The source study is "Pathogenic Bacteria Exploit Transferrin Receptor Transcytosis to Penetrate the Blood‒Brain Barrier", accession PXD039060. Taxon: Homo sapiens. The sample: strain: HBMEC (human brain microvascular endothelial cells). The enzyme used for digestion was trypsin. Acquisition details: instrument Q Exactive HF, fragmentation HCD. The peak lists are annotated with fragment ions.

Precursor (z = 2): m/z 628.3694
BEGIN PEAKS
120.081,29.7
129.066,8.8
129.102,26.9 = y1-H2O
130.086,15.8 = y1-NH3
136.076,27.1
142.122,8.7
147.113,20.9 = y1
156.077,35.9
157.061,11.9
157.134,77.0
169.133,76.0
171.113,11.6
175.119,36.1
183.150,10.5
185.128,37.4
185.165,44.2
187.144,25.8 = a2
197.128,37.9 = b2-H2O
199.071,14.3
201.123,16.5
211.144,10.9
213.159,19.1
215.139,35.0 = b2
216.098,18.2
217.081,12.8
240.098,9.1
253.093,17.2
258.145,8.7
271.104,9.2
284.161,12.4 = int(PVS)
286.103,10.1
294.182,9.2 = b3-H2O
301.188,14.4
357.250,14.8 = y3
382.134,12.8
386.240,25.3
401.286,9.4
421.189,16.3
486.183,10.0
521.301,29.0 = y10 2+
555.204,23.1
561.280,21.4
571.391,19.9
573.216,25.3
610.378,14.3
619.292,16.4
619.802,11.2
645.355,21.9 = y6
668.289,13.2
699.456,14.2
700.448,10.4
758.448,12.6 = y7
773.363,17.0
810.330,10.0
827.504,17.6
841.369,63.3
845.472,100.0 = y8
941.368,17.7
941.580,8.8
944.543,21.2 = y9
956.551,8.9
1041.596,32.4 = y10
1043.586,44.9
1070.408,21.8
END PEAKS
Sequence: LTPVSLSNSPIK
Reliability: 99%
Alternatives: nothing close
Modified residues: none | Intensity explained: 29% | Bond coverage: 7 of 11 | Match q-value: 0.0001 | From protein: Transcriptional regulator ATRX (ATRX, P46100) | Taxon: Homo sapiens | Order not fixed by the main ion series: L1-T2, S7-S9, P10-I11